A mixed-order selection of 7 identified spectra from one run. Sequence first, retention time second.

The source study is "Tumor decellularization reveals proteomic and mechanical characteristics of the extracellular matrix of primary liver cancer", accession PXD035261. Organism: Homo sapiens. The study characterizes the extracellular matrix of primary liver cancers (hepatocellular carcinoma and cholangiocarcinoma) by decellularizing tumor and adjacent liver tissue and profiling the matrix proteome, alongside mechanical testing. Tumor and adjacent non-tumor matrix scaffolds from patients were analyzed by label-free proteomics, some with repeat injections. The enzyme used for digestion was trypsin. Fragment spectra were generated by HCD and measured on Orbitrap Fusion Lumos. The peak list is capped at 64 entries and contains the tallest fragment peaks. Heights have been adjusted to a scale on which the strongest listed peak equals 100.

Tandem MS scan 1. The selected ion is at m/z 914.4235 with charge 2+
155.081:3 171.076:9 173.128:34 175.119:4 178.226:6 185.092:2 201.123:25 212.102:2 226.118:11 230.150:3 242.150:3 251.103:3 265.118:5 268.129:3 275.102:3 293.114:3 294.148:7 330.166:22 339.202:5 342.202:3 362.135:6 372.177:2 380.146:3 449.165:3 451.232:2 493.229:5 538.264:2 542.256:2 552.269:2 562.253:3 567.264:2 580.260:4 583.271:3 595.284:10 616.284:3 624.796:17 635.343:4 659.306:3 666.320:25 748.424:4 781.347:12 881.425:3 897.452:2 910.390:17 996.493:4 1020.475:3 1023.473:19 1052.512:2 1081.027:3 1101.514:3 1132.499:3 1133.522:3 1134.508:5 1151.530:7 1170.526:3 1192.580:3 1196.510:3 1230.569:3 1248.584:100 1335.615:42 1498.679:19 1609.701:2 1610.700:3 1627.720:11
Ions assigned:
451.232: y3 +REF
538.264: y4 +S
595.284: y5 +G
666.320: y6 +A
781.347: y7 +D
910.390: y8 +E
1023.473: y9 +L
1151.530: y10 +Q
1248.584: y11 +P
624.796: y11++
1335.615: y12 +S
1498.679: y13 +Y
1627.720: y14 +E
201.123: b2 +SI
330.166: b3 +E
493.229: b4 +Y
580.260: b5 +S
1133.522: y10-H2O
1134.508: y10-NH3
567.264: y10-H2O++
1230.569: y11-H2O
616.284: y11-NH3++
1609.701: y14-H2O
1610.700: y14-NH3
562.253: b5-H2O
659.306: b6-H2O
173.128: a2
552.269: a5
185.092: int SP
226.118: int PQ
242.150: int QL
251.103: int YS
265.118: int EY-CO
275.102: int EY-H2O
293.114: int EY
339.202: int PQL
362.135: int EYS-H2O
380.146: int EYS
583.271: int PQLED
Top candidate: SIEYSPQLEDAGSREF
Confidence: confident
Other candidates: nothing close
Recorded at 40.9 min

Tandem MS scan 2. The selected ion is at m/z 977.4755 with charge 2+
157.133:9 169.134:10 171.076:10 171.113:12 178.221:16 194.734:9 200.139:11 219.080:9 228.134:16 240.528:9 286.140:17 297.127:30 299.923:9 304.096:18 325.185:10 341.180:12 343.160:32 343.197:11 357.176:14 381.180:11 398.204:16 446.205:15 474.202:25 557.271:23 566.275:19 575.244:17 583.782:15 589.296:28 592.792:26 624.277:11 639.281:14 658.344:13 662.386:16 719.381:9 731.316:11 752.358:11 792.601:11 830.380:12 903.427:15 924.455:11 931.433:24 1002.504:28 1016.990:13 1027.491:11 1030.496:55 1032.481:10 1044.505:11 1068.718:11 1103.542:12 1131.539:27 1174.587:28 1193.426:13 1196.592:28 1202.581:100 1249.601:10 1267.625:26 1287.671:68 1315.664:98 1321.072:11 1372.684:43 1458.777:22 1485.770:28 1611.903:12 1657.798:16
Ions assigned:
297.127: y2 +MF
639.281: y6
752.358: y7 +I
924.455: y9 +TA
731.316: b6
830.380: b7 +V
931.433: b8 +T
1030.496: b9 +V
1131.539: b10 +T
566.275: b10++
1202.581: b11 +A
1315.664: b12 +I
658.344: b12++
1372.684: b13 +G
1485.770: b14 +I
1657.798: b16 +GD
557.271: b10-H2O++
592.792: b11-H2O++
157.133: a2
903.427: a8
1002.504: a9
1103.542: a10
1174.587: a11
1287.671: a12
171.113: int IG
228.134: int GIG
286.140: int IGD
304.096: int GDM
343.160: int GIGD
343.197: int TAIG
Top candidate: ALC[Carbamidomethyl]DRDVTVTAIGIGDMF
Confidence: confident
Other candidates: nothing close
Recorded at 56.0 min

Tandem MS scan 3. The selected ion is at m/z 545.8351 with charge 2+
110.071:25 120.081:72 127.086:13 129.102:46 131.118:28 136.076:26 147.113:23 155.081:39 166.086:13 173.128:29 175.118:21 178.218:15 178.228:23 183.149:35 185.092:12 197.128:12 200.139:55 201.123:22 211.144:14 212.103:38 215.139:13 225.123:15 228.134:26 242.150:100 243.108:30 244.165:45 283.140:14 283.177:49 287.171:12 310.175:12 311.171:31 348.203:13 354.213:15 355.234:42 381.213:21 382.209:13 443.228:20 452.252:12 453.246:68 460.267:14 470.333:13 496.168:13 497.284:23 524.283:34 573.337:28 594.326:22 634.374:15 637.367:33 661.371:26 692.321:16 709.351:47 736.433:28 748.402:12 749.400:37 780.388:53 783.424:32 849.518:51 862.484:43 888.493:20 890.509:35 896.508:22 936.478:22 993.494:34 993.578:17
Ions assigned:
243.108: y2 +HS
453.246: y4 +PL
524.283: y5 +A
637.367: y6 +L
736.433: y7 +V
849.518: y8 +L
242.150: b2 +LQ
355.234: b3 +L
225.123: b2-NH3
348.203: int PLH
110.071: imm H
Top candidate: LQLVLAPLHS
Confidence: confident
Other candidates: nothing close
Recorded at 49.0 min

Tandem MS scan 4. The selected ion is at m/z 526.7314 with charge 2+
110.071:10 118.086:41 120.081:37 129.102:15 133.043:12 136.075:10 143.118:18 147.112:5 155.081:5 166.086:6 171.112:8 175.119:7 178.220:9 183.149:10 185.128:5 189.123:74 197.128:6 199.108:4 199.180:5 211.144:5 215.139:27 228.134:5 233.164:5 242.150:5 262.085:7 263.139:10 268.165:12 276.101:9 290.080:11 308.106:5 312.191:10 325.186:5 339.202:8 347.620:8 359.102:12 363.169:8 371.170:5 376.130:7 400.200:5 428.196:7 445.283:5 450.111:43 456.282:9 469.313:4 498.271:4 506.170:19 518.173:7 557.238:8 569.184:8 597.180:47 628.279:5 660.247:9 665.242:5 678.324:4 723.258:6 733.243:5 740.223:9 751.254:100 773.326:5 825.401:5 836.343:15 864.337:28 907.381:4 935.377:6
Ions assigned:
118.086: y1 +V
189.123: y2 +A
456.282: y5 +PGL
290.080: b2 +C[Carbamidomethyl]E
450.111: b3 +C[Carbamidomethyl]
597.180: b4 +F
751.254: b6 +PG
864.337: b7 +L
935.377: b8 +A
171.112: y2-H2O
733.243: b6-H2O
133.043: a1
262.085: a2
569.184: a4
723.258: a6
836.343: a7
907.381: a8
155.081: int PG
185.128: int LA
242.150: int GLA
268.165: int PGL
308.106: int C[Carbamidomethyl]F
339.202: int PGLA
120.081: imm F
Top candidate: C[Carbamidomethyl]EC[Carbamidomethyl]FPGLAV
Confidence: confident
Other candidates: nothing close
Recorded at 48.9 min

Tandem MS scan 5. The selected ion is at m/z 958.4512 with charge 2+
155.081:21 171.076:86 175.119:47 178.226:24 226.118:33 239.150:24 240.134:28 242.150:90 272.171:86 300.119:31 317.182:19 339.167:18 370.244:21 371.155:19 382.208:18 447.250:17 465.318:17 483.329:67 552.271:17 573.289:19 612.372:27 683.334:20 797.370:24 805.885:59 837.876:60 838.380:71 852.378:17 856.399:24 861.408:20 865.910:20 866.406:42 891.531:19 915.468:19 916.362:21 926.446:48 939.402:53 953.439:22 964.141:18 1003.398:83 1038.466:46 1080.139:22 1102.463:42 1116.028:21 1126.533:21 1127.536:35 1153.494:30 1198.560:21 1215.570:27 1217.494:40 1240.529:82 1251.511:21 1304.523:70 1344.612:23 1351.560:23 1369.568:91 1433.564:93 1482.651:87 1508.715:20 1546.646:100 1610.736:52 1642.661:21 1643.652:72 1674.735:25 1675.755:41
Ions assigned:
175.119: y1 +R
916.362: y7
1003.398: y8 +S
1102.463: y9 +V
1217.494: y10 +D
1304.523: y11 +S
1433.564: y12 +E
1546.646: y13 +L
1674.735: y14 +K
837.876: y14++
242.150: b2 +IQ
370.244: b3 +K
483.329: b4 +L
612.372: b5 +E
939.402: y8-CH4SO
1038.466: y9-CH4SO
1153.494: y10-CH4SO
1240.529: y11-CH4SO
1369.568: y12-CH4SO
1482.651: y13-CH4SO
1610.736: y14-CH4SO
465.318: b4-H2O
926.446: parent-CH4SO++
838.380: y14++ isotope
Top candidate: IQKLESDVSAQM[Oxidation]EYCR
Confidence: confident
Other candidates: nothing close
Recorded at 29.9 min

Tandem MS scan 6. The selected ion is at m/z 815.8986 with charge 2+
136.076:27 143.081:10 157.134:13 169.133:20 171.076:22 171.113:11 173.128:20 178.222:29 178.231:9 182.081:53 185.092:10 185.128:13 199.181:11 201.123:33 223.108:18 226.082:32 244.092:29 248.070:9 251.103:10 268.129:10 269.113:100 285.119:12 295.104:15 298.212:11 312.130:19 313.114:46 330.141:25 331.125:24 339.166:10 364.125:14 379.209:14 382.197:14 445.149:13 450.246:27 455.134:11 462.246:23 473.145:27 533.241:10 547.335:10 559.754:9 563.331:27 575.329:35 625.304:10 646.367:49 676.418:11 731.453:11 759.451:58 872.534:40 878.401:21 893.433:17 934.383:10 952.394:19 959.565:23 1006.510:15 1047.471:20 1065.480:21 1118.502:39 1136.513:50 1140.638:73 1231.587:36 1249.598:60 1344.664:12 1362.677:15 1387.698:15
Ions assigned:
182.081: y1 +Y
269.113: y2 +S
382.197: y3 +L
1140.638: y11
1387.698: y13 +SC[Carbamidomethyl]
244.092: b2 +EN
331.125: b3 +S
952.394: b9
1065.480: b10 +I
533.241: b10++
1136.513: b11 +A
1249.598: b12 +I
625.304: b12++
1362.677: b13 +L
251.103: y2-H2O
226.082: b2-H2O
313.114: b3-H2O
473.145: b4-H2O
934.383: b9-H2O
1047.471: b10-H2O
1118.502: b11-H2O
559.754: b11-H2O++
1231.587: b12-H2O
1344.664: b13-H2O
157.134: int IA-CO
173.128: int LS-CO
185.128: int IA
201.123: int LS
248.070: int SC[Carbamidomethyl]
298.212: int IAI
379.209: int GAHI
462.246: int PVGAH
575.329: int PVGAHI
136.076: imm Y
Top candidate: ENSC[Carbamidomethyl]PVGAHIAILSY
Confidence: confident
Other candidates: nothing close
Recorded at 47.0 min

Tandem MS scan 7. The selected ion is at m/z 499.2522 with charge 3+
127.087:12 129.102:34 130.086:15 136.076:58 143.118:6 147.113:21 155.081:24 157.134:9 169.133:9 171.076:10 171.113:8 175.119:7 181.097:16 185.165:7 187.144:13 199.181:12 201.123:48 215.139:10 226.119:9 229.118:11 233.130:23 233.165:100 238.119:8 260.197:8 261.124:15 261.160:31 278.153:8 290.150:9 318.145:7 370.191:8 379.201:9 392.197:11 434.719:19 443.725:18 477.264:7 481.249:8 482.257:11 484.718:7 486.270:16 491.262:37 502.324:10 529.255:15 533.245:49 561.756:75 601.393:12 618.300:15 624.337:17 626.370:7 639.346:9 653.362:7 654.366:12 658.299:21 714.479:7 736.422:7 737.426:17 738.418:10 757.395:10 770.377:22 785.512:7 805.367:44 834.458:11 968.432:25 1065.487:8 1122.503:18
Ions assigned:
147.113: y1 +K
278.153: y2 +M
392.197: y3 +N
529.255: y4 +H
658.299: y5 +E
805.367: y6 +F
968.432: y7 +Y
484.718: y7++
1065.487: y8 +P
533.245: y8++
1122.503: y9 +G
561.756: y9++
618.300: y10++ +I
261.160: b2 +FL
129.102: y1-H2O
130.086: y1-NH3
261.124: y2-NH3
233.165: a2
127.087: int GP-CO
143.118: int IG-CO
155.081: int GP
171.113: int IG
318.145: int GPY
136.076: imm Y
Top candidate: FLIGPYFEHNMK
Confidence: confident
Other candidates: nothing close
Recorded at 46.4 min